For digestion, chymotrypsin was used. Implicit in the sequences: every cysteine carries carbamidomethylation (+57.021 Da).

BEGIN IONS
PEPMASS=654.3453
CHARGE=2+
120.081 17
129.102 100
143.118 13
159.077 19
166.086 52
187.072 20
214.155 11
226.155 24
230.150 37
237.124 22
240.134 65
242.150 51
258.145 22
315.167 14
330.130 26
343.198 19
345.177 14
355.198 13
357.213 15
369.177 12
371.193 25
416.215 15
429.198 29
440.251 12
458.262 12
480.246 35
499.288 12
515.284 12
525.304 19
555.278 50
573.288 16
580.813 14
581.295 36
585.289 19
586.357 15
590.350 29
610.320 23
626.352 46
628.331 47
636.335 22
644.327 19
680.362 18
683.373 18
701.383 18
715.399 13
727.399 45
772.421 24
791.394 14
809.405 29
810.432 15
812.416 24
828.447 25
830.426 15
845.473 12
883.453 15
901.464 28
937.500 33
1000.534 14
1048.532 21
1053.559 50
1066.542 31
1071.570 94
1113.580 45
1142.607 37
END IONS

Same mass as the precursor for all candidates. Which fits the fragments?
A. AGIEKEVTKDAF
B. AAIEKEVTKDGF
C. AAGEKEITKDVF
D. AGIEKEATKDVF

Option A: AGIEKEVTKDAF. Match counts for b and y ions: 16 for A, 2 for B, 2 for C and 10 for D.

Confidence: very strong
Ions assigned: imm. F = 120.081, int DA-CO = 159.077, y1 = 166.086, int DA = 187.072, a3 = 214.155, int TK = 230.150, y2 = 237.124, int EK-H2O = 240.134, b3 = 242.150, int EK = 258.145, int KDA = 315.167, a4 = 343.198, int TKD = 345.177, b7-H2O^2 = 355.198, int KEV = 357.213, b4 = 371.193, int TKDA = 416.215, int KEVT = 458.262, y4 = 480.246, b5 = 499.288, y5 = 581.295, b6-H2O = 610.320, b6 = 628.331, y6 = 680.362, b7 = 727.399, y7-H2O = 791.394, y7 = 809.405, b8-H2O = 810.432, b8 = 828.447, y8 = 937.500, y9-H2O = 1048.532, b10-H2O = 1053.559, y9 = 1066.542, b10 = 1071.570, b11 = 1142.607